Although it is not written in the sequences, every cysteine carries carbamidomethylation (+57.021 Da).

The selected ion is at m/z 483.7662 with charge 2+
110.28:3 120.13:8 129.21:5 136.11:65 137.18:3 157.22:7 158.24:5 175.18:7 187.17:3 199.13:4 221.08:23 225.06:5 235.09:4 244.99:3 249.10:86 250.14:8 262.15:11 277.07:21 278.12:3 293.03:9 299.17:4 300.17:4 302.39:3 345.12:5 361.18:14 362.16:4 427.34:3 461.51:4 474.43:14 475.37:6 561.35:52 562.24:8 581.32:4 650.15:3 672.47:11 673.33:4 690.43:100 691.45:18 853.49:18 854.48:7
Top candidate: LYESLVSR
Confidence: secure
PTMs: none
Theoretical neutral mass: 965.5182 Da
Matched intensity: 79%
Source protein: UDP-glucose 4-epimerase (capD, A0A2N9ALR5)
Taxon: Methylorubrum extorquens
Stretches of unproven order: none
What each peak is: imm. Y 136.11 | y1-H2O 157.22 | y1 175.18 | a2 249.10 | y2 262.15 | b2 277.07 | y3 361.18 | y3 M+1 362.16 | y7++ 427.34 | y4 474.43 | y4 M+1 475.37 | y5 561.35 | y5 M+1 562.24 | y6-H2O 672.47 | y6 690.43 | y6 M+1 691.45 | y7 853.49 | y7 M+1 854.48

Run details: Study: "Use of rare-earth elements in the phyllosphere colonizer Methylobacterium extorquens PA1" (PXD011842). Sample origin: Methylorubrum extorquens PA1. The proteins were cleaved with trypsin. Instrument and fragmentation method: Orbitrap Fusion, HCD. Fragment masses are of low resolution, good to about 0.5 m/z.